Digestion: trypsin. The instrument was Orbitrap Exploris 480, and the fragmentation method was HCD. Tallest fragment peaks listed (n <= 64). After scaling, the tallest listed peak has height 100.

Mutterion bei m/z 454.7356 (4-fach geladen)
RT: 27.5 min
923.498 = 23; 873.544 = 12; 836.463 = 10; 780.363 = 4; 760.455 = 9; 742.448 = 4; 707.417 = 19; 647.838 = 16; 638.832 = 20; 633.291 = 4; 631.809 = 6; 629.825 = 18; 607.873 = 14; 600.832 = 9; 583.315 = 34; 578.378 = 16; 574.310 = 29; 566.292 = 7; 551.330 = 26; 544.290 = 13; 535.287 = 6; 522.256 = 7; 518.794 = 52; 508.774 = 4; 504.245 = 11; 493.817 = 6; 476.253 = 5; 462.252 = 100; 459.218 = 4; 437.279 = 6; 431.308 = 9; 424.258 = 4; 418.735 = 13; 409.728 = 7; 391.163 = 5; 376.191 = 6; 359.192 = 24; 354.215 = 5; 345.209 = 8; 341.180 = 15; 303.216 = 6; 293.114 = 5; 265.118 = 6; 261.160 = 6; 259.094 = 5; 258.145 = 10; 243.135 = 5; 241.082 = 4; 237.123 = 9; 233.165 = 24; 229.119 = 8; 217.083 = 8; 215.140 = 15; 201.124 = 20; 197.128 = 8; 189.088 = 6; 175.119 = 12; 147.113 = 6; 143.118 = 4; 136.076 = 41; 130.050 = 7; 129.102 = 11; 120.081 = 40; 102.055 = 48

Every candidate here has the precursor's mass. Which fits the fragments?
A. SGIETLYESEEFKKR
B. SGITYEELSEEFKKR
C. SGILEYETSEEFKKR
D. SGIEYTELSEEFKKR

SGITYEELSEEFKKR, option B. Matching b and y ions: 11 for A, 16 for B, 11 for C and 13 for D.

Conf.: near certain
Marked peaks:
175.119: y1
303.216: y2
431.308: y3
578.378: y4
707.417: y5
354.215: y5^2
836.463: y6
418.735: y6^2
923.498: y7
462.252: y7^2
518.794: y8^2
583.315: y9^2
647.838: y10^2
258.145: b3
359.192: b4
522.256: b5
345.209: y5-H2O^2
409.728: y6-H2O^2
574.310: y9-H2O^2
638.832: y10-H2O^2
341.180: b4-H2O
504.245: b5-H2O
633.291: b6-H2O
189.088: internal SE-CO
197.128: internal IT-H2O
201.124: internal LS
215.140: internal IT
217.083: internal SE
237.123: internal TY-CO
241.082: internal EE-H2O
243.135: internal EL
259.094: internal EE
265.118: internal TY
293.114: internal YE
102.055: imm. E
120.081: imm. F
136.076: imm. Y